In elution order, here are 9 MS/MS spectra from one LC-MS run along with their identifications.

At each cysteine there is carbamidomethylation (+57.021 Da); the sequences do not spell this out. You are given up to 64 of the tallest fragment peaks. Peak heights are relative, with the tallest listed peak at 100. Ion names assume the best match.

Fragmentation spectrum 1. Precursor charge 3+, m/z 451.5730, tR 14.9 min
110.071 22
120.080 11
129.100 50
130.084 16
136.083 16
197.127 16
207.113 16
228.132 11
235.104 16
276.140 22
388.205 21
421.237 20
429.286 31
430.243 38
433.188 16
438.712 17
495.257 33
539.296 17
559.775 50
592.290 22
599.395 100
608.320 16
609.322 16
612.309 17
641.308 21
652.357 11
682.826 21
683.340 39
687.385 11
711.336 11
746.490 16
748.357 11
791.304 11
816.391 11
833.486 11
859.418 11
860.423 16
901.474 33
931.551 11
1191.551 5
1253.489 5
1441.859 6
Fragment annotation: 429.286 is y4 | 599.395 is y6 | 539.296 is y10^2+ | 276.140 is b2 | 430.243 is precursor-64^3+ | 120.080 is imm. F
Best match: M[+15.9949]KM[+15.9949]PSFGLKGPK [good, 90%]
Formula: C60H101N15O16S2 | Theoretical neutral mass: 1351.6992 Da | Matched intensity: 25% | Measured neutral mass: 1351.697 Da | Residues whose order the peaks leave open: M1-K2, M3-F6, G7-L8, K9-K12

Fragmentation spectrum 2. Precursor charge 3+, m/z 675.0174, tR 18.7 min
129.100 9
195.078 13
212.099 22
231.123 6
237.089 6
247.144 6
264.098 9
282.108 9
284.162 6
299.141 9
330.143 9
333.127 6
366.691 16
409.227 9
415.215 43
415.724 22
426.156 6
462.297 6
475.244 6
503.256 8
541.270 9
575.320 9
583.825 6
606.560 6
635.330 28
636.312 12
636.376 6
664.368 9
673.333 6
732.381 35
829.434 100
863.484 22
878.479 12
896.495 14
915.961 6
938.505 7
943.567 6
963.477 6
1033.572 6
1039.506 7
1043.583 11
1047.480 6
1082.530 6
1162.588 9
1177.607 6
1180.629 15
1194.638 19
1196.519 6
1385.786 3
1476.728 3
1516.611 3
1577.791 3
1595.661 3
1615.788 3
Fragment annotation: 231.123 is y4^2+ | 541.270 is y9^2+ | 1194.638 is y10 | 896.495 is y15^2+ | 673.333 is b7 | 829.434 is b8 | 415.215 is b8^2+ | 1177.607 is y10-17 | 915.961 is b17-18^2+
Best match: SGSSTRPRLM[+15.9949]KHAHAQSR [good, 90%]
Formula: C81H139N33O26S | Theoretical neutral mass: 2022.0290 Da | Matched intensity: 33% | Source protein: Serine palmitoyltransferase 1 (LOC109107604, A0A9Q9YHS8) | Measured neutral mass: 2022.030 Da | Residues whose order the peaks leave open: S1-S3, S4-P7, M10-H14, A15-R18

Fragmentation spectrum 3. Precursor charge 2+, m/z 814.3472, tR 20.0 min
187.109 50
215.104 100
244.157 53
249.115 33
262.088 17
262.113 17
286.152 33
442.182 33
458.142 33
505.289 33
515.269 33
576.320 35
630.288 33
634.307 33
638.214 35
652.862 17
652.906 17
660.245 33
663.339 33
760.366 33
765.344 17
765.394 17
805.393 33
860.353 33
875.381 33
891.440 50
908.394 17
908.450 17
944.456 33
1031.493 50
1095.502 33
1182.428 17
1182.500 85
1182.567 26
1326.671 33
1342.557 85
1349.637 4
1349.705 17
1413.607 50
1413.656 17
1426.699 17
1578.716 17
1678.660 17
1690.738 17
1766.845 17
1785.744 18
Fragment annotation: 505.289 is y4 | 576.320 is y5 | 663.339 is y6 | 891.440 is y8 | 1095.502 is y10 | 1182.500 is y11 | 1342.557 is y12 | 1413.607 is y13 | 215.104 is b2 | 760.366 is y7-17 | 1031.493 is y10-64 | 187.109 is a2
Best match: DVACSGM[+15.9949]NNSANFPK [firm, 99%]
Formula: C65H102N20O25S2 | Theoretical neutral mass: 1626.6766 Da | Matched intensity: 43% | Measured neutral mass: 1626.680 Da | Residues whose order the peaks leave open: D1-V2, G6-M7, N12-K15

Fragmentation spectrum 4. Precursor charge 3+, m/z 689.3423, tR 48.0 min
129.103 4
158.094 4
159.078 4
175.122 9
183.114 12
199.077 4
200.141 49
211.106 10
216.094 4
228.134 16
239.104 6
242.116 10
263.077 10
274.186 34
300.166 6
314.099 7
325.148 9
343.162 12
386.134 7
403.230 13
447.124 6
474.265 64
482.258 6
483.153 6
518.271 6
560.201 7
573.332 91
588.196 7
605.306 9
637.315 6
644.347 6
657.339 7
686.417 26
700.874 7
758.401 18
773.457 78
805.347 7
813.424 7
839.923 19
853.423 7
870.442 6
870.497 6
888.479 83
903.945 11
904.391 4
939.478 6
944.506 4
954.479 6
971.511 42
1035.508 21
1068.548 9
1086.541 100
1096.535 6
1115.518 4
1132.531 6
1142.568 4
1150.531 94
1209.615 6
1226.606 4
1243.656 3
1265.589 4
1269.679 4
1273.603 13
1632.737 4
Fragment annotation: 175.122 is y1 | 403.230 is y3 | 644.347 is y11^2+ | 700.874 is y12^2+ | 758.401 is y13^2+ | 839.923 is y14^2+ | 903.945 is y15^2+ | 954.479 is y16^2+ | 159.078 is b2 | 158.094 is y1-17 | 813.424 is y7-17 | 1142.568 is y10-17 | 1269.679 is y11-18 | 242.116 is b3-18
Best match: TGTQYDIQESLDRGVIDR [good, 90%]
Formula: C86H140N26O33 | Theoretical neutral mass: 2065.0076 Da | Matched intensity: 12% | Measured neutral mass: 2065.005 Da | Residues whose order the peaks leave open: T1-G2, Q8-V15, I16-D17

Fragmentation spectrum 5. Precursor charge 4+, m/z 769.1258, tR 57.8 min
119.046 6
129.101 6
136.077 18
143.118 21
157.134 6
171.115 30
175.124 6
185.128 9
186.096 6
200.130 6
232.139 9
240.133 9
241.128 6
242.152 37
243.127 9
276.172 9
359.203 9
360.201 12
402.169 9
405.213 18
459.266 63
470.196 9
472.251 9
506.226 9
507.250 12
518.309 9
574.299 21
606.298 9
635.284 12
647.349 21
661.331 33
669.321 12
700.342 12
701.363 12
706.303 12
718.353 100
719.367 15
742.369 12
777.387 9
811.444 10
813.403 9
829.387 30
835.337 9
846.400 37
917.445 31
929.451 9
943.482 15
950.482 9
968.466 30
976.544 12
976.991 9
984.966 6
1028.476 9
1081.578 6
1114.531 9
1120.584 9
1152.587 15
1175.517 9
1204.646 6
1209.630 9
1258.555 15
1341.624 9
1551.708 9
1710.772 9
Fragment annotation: 232.139 is y2 | 360.201 is y3 | 459.266 is y4 | 574.299 is y5 | 661.331 is y6 | 718.353 is y7 | 846.400 is y8 | 917.445 is y9 | 1175.517 is y11 | 1551.708 is y14 | 968.466 is y18^2+ | 171.115 is b2 | 242.152 is b3 | 405.213 is b4 | 647.349 is b6 | 1209.630 is b11 | 1114.531 is b20^2+ | 700.342 is y7-18 | 829.387 is y8-17 | 1028.476 is y10-18 | 1120.584 is b10-18 | 143.118 is a2 | 157.134 is int(IA-28) | 185.128 is int(IA) | 276.172 is int(FK) | 136.077 is imm. Y
Best match: GIAYLEFKSEAIAEKTM[+15.9949]EEAQGSDVQGR [firm, 99%]
Formula: C131H209N35O48S | Theoretical neutral mass: 3072.4710 Da | Matched intensity: 62% | Measured neutral mass: 3072.474 Da | Residues whose order the peaks leave open: G1-I2, L5-E6, F7-E10, I12-E14, K15-M17, G27-R28

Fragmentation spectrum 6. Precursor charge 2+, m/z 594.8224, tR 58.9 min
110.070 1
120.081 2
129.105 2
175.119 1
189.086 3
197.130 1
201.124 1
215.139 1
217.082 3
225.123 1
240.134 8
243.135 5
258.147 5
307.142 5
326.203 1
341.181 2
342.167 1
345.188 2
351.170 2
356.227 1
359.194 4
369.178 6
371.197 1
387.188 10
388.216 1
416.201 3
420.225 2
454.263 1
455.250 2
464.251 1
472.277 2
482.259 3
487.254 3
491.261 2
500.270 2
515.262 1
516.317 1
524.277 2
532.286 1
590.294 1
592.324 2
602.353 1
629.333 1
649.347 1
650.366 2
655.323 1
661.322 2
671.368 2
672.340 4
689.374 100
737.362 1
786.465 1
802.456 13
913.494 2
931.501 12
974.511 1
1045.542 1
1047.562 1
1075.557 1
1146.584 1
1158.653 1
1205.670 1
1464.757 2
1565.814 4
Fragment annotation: 175.119 is y1 | 592.324 is y5 | 689.374 is y6 | 345.188 is y6^2+ | 802.456 is y7 | 931.501 is y8 | 258.147 is b3 | 387.188 is b4 | 500.270 is b5 | 672.340 is y6-17 | 913.494 is y8-18 | 240.134 is b3-18 | 369.178 is b4-18 | 482.259 is b5-18 | 359.194 is a4 | 472.277 is a5 | 201.124 is int(SI) | 215.139 is int(IE-28) | 225.123 is int(IE-18) | 243.135 is int(IE) | 515.262 is int(PGFNV) | 120.081 is imm. F
Best match: GSIEIPGFNVR [firm, 99%]
Formula: C53H85N15O16 | Theoretical neutral mass: 1187.6299 Da | Matched intensity: 72% | Measured neutral mass: 1187.630 Da | Residues whose order the peaks leave open: G1-I3, G7-V10

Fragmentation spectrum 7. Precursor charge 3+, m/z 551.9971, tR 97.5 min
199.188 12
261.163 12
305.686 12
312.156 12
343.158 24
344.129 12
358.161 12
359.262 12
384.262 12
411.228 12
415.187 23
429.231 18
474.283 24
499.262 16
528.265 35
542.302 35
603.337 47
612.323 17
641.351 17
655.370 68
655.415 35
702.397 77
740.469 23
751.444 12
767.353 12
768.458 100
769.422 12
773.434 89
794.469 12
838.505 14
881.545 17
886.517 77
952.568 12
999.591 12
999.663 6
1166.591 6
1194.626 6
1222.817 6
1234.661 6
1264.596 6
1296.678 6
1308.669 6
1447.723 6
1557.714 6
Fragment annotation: 359.262 is y3 | 474.283 is y4 | 603.337 is y5 | 702.397 is y6 | 773.434 is y7 | 886.517 is y8 | 999.591 is y9 | 542.302 is b5 | 655.370 is b6 | 768.458 is b7 | 881.545 is b8 | 952.568 is b9 | 751.444 is b7-17 | 343.158 is int(IND)
Best match: AKINDIIIAVEDIVK [firm, 99%]
Formula: C75H132N18O23 | Theoretical neutral mass: 1652.9713 Da | Matched intensity: 61% | Source protein: Restin homolog (LOC109057296, A0A9Q9V1G5) | Measured neutral mass: 1652.969 Da | Residues whose order the peaks leave open: A1-D5, I13-K15

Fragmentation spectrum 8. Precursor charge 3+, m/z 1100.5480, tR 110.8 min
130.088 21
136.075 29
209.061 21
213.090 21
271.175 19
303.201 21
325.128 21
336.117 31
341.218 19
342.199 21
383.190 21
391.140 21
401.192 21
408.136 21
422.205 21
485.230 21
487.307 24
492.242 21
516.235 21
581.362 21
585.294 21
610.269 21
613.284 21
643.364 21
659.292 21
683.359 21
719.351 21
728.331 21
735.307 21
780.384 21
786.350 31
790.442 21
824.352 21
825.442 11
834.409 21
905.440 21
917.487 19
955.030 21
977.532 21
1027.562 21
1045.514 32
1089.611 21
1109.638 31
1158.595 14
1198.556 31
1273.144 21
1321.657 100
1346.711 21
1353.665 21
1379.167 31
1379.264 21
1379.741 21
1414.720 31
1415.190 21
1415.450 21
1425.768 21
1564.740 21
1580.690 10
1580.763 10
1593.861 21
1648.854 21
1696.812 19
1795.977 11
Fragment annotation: 1648.854 is y14 | 1795.977 is y15 | 955.030 is y16^2+ | 1273.144 is y21^2+ | 1321.657 is y22^2+ | 1379.167 is y23^2+ | 1414.720 is y24^2+ | 271.175 is y2-17 | 136.075 is imm. Y
Best match: AAESLADPTEYENLFPGLREAFVAEQYLR [good, 90%]
Formula: C149H223N37O48 | Theoretical neutral mass: 3298.6146 Da | Matched intensity: 20% | Measured neutral mass: 3298.622 Da | Residues whose order the peaks leave open: A1-L5, T9-N13, P16-R29

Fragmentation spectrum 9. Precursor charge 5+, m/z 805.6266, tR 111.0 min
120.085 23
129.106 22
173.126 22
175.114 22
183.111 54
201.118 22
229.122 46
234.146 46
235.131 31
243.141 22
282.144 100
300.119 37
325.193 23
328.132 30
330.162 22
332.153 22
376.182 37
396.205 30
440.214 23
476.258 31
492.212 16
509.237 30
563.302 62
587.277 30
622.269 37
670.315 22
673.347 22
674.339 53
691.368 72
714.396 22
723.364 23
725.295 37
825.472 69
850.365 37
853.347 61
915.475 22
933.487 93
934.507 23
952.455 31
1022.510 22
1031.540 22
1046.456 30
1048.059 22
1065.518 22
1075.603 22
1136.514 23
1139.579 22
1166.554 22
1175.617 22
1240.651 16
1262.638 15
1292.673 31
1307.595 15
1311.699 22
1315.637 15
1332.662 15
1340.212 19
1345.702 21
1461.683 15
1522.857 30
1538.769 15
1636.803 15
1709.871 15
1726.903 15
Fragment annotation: 234.146 is y2 | 563.302 is y5 | 691.368 is y6 | 933.487 is y8 | 1175.617 is y10 | 1345.702 is y12 | 229.122 is b2 | 723.364 is b14^2+ | 1022.510 is b19^2+ | 1340.212 is b24^2+ | 673.347 is y6-18 | 674.339 is y6-17 | 915.475 is y8-18 | 282.144 is b3-18 | 440.214 is b5-18 | 670.315 is b7-18
Best match: EVAASTETLQVSKTEINELRHTLQGLEIELQSELSK [good, 90%]
Formula: C172H291N47O63 | Theoretical neutral mass: 4023.1012 Da | Matched intensity: 35% | Measured neutral mass: 4023.097 Da | Residues whose order the peaks leave open: E1-V2, A3-T14, E15-L19, R20-Q24, G25-L26, E27-I28, E29-L30, S32-L34, S35-K36

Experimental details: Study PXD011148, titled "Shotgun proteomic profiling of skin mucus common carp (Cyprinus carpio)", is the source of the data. Source species: Cyprinus carpio. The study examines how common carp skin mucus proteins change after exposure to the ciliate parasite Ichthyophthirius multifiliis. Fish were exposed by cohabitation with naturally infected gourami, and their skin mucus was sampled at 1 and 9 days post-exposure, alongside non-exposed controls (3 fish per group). Digested with trypsin. The mass spectrometer used for acquisition was TripleTOF 5600.